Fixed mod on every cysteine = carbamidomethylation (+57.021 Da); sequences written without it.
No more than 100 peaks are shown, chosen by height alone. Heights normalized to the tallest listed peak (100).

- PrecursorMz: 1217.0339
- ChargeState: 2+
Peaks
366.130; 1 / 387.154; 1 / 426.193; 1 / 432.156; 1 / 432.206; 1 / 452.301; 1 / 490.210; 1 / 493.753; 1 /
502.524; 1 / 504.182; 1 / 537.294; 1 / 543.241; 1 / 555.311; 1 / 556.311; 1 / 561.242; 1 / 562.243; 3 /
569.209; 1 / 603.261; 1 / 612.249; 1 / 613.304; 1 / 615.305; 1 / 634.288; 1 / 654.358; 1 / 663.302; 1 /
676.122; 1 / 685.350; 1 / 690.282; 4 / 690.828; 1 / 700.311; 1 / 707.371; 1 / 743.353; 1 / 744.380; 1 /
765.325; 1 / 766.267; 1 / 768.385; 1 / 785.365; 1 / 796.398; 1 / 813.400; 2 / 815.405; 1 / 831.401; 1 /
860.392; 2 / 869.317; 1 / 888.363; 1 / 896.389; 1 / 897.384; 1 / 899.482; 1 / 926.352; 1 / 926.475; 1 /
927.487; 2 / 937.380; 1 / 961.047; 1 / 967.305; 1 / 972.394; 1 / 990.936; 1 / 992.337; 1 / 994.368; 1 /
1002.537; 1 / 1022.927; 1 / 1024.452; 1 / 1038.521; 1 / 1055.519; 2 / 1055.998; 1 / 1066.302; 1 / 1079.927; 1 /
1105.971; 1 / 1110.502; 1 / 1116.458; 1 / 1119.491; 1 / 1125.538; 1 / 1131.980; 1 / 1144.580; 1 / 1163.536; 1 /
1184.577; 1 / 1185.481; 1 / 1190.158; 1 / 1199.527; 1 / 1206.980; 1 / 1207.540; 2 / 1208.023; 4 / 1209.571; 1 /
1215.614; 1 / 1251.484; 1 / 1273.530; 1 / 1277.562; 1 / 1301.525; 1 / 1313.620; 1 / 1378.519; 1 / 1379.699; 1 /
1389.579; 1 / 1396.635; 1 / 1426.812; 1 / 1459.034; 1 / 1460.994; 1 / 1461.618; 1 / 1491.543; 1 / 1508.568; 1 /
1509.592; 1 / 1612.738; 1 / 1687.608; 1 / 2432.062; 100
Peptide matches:
1) IAQLEEELEEEQGNMEAMSD[-18.0106]R - less likely
2) IAQLEEELEEEQGNMEAMS[-18.0106]DR - less likely
Precursor neutral mass: 2432.053 Da
Peak assignments (best match): [(490.210, "y(4)"), (537.294, "b(5)-H2O"), (543.241, "y(5)-H2O"), (555.311, "b(5)"), (561.242, "y(5)"), (690.282, "y(6)"), (813.400, "b(7)"), (926.475, "b(8)"), (1055.519, "b(9)"), (1116.458, "y(19)-NH3++"), (1184.577, "b(10)"), (1208.023, "parent-H2O++"), (1313.620, "b(11)"), (1378.519, "y(12)"), (1612.738, "b(14)")]

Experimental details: The sample was obtained from Mus musculus. Experimental condition: material: sperm from caudal epididymis; time: 8 weeks old; multiplexed genotypes: Tmem232 knockout and wild type. The proteins were cleaved with trypsin. Mass spectrometer used: timsTOF Pro. Fragment m/z values are singly charged equivalents where a charge could be assigned, and as recorded otherwise.